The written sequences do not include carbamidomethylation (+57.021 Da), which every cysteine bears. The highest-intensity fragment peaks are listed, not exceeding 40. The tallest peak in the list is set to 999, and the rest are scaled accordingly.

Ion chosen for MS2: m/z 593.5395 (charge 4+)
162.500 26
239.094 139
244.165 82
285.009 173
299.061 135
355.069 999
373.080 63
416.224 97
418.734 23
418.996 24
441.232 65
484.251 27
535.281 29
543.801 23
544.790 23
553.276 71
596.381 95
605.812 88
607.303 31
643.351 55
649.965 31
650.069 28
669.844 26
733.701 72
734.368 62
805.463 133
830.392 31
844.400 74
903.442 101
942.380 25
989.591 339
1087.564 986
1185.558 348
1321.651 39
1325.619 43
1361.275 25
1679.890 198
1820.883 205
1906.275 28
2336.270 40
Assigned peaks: 416.224 -> y4, 643.351 -> y6, 441.232 -> y8++, 605.812 -> y11++, 669.844 -> y12++, 734.368 -> y13++, 1820.883 -> y16, 733.701 -> y20+++, 1321.651 -> y12-NH3
ID: GDAAVHPQQEQLTDTHVQPSGR
P(correct): 90%
Modifications: none | Precursor error: -1.0 ppm | Share of listed intensity explained: 14% | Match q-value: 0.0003 | Observed mass: 2370.129 Da | Residues the ladder does not order: G1-D2, A3-H6, P7-Q9, L12-D14, T15-H16, V17-Q18, P19-R22

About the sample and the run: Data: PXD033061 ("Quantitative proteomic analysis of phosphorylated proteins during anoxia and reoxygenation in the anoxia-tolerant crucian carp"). Sampled organism(s): Carassius carassius. Experimental condition: material: brain; extract: phosphopeptides (TiO2 enrichment). Digested with trypsin. The mass spectrometer was Q Exactive.